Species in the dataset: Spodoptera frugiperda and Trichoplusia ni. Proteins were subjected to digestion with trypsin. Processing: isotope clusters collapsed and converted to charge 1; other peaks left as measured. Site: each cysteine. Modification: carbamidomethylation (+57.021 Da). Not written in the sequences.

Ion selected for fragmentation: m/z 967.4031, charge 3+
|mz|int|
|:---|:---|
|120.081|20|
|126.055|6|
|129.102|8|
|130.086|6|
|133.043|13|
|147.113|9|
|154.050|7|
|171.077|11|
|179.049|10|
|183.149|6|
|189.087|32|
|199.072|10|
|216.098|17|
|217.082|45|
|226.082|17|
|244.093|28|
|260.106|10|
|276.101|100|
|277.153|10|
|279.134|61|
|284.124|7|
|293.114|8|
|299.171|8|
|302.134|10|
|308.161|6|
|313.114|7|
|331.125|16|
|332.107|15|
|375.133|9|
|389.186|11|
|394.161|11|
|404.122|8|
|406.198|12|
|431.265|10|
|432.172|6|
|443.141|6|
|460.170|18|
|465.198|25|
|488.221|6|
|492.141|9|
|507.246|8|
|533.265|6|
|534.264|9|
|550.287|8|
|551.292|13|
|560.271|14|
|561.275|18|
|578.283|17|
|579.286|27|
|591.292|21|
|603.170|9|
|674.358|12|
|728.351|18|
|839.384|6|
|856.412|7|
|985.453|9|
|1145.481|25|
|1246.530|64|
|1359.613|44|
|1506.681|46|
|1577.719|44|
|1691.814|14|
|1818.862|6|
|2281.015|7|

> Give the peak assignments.
m/z 147.113: y1
m/z 431.265: y5
m/z 591.292: y6
m/z 728.351: y7
m/z 856.412: y8
m/z 985.453: y9
m/z 1145.481: y10
m/z 1246.530: y11
m/z 1359.613: y12
m/z 1506.681: y13
m/z 1577.719: y14
m/z 1818.862: y16
m/z 2281.015: y20
m/z 217.082: b2
m/z 331.125: b3
m/z 460.170: b4
m/z 129.102: y1-H2O
m/z 130.086: y1-NH3
m/z 839.384: y8-NH3
m/z 199.072: b2-H2O
m/z 313.114: b3-H2O
m/z 443.141: b4-NH3
m/z 603.170: b5-NH3
m/z 189.087: a2
m/z 432.172: a4
m/z 216.098: internal EN-CO
m/z 226.082: internal EN-H2O
m/z 244.093: internal EN
m/z 260.106: internal MQ
m/z 332.107: internal SED
m/z 375.133: internal DMQ
m/z 404.122: internal NEC
m/z 488.221: internal DMQL
m/z 492.141: internal CSED
m/z 120.081: immonium F
m/z 133.043: immonium C(cam)

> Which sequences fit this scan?
#1 SENECSEDMQLAFLTCEQHCGGGLK, 0.99

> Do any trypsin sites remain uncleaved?
No missed sites.

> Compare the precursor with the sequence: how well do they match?
Against the calculated m/z of 967.4033, the error is -0.2 ppm.

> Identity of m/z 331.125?
Ion b3 is the peak at m/z 331.125: the first 3 residues (SEN), charge 1+.

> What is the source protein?
DNA topoisomerase 2-binding protein 1 (LOC118262823, A0A9R0DUH7, Spodoptera frugiperda), residues 17 to 41 (shared; other genes: 1).